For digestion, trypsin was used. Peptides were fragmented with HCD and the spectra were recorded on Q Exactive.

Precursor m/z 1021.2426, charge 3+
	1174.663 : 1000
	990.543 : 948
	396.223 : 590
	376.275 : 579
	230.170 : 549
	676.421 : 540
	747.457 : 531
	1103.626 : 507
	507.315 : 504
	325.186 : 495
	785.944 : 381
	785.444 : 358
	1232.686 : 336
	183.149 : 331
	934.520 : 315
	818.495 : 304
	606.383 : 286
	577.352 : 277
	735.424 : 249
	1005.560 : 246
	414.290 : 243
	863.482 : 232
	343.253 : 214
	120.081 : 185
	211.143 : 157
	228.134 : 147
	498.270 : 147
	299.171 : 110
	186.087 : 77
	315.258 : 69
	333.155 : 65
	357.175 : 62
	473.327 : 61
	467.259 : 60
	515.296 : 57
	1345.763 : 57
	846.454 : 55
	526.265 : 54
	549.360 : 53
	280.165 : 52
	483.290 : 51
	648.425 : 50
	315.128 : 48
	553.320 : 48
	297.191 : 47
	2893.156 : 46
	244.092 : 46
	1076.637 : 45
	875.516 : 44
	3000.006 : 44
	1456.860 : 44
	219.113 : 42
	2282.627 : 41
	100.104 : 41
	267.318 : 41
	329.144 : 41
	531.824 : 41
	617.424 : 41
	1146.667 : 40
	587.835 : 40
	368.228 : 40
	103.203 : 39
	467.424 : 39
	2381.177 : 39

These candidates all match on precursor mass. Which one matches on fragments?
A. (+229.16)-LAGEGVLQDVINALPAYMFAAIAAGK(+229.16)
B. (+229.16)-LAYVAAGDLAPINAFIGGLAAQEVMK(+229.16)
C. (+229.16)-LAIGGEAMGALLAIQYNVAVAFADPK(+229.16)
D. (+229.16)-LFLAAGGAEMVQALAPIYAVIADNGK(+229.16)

The peptide is (+229.16)-LAYVAAGDLAPINAFIGGLAAQEVMK(+229.16) (B).

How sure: 99%
Identified fragments:
- 120.08: F immonium
- 183.15: int. PI-CO
- 186.09: int. NA
- 211.14: int. PI
- 219.11: int. AF
- 228.13: int. IN
- 230.17: cleaved tag
- 244.09: int. AGD
- 299.17: int. INA
- 315.13: int. AAGD
- 315.26: a1
- 325.19: int. PIN
- 329.14: int. AQE
- 333.16: int. NAF
- 343.25: b1
- 357.18: int. QEV
- 376.28: y1
- 396.22: int. APIN
- 414.29: b2
- 507.32: y2
- 549.36: a3
- 577.35: b3
- 606.38: y3
- 648.43: a4
- 676.42: b4
- 735.42: y4
- 747.46: b5
- 818.50: b6
- 846.45: y5-NH3
- 863.48: y5
- 875.52: b7
- 934.52: y6
- 990.54: b8
- 1005.56: y7
- 1103.63: b9
- 1146.67: a10
- 1174.66: b10
- 1232.69: y10
- 1345.76: y11